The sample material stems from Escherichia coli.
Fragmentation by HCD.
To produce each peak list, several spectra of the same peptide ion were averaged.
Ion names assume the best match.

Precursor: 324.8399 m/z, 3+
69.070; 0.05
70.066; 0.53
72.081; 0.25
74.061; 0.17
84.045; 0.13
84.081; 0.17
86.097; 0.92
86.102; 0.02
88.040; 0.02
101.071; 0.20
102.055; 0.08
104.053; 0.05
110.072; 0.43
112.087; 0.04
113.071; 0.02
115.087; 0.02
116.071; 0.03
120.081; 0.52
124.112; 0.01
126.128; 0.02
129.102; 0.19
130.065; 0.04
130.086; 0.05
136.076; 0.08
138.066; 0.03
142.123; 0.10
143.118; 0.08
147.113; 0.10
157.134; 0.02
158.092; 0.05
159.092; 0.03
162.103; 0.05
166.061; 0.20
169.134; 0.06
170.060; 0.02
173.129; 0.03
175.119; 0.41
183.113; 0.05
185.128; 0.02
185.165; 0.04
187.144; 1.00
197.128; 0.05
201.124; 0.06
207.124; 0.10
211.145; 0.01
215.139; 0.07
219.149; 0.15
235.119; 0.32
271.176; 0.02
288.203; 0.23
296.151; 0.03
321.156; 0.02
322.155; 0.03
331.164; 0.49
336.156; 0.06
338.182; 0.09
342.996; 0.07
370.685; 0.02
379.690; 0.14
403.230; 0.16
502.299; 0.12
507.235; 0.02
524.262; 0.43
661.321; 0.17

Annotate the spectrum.
187.144: a2
86.097: L/I immonium
70.066: P immonium
331.164: y4 2+
110.072: H immonium
524.262: y3
175.119: y1
235.119: internal PH
74.061: a1
661.321: y4
379.690: y5 2+
207.124: internal PH-CO
338.182: y2
136.076: Y immonium
215.139: b2
158.092: y1-NH3
197.128: b2-H2O
112.087: R-NH3 immonium
159.092: W immonium
321.156: y2-NH3
507.235: y3-NH3
211.145: internal IP

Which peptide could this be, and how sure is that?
{"TIPHWYR": "very high"}

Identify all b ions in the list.
b2.

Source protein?
Esterase FrsA (frsA, P04335), residues 43 to 49.

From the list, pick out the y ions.
y1, y2, y3, y4 and y5.